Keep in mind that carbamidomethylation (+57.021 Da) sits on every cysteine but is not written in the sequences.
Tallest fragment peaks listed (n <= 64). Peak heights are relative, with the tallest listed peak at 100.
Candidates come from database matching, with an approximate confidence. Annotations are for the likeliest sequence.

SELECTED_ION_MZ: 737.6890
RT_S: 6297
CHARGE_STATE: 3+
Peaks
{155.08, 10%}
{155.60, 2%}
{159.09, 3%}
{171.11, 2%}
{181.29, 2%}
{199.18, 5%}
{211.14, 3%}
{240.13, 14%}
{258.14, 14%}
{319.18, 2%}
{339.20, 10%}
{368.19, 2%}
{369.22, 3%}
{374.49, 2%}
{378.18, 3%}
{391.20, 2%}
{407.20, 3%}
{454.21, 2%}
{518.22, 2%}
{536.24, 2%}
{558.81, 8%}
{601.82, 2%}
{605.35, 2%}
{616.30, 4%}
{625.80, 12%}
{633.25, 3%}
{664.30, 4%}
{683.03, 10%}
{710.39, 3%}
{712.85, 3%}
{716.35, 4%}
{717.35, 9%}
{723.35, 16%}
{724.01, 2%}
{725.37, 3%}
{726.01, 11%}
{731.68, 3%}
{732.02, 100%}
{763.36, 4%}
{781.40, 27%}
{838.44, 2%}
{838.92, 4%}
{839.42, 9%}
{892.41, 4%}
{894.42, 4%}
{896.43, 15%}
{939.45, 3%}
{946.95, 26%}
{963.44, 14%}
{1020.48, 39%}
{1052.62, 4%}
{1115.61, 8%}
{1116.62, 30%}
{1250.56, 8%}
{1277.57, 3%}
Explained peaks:
407.20 → y3 +MEK
536.24 → y4 +E
664.30 → y5 +Q
892.41 → y7 +EV
963.44 → y8 +A
781.40 → y13^2
838.92 → y14^2 +D
896.43 → y15^2 +D
946.95 → y16^2 +T
1020.48 → y17^2 +F
319.18 → b2 +[+43.0058]-KF
763.36 → b6
258.14 → y2-H2O
518.22 → b4-NH3
633.25 → b5-NH3
616.30 → b10-NH3^2
716.35 → b12-NH3^2
894.42 → b15-NH3^2
731.68 → precursor-H2O^3
732.02 → precursor-NH3^3
Match: [+43.0058]-KFTDDLRESIAEVQEMEK
Certainty: almost certain, 99%
Close rivals: n/a
Modifications: carbamylation on the N-terminus; Precursor mass error: -3.3 ppm; Intensity explained: 57%; Bonds covered: 11 of 17; Organism: Homo sapiens; Order taken from the database: R7-I10, E12-V13, M16-K18

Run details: Organism of origin: Homo sapiens. Peptides were generated by digestion with trypsin. Fragmentation mode: HCD.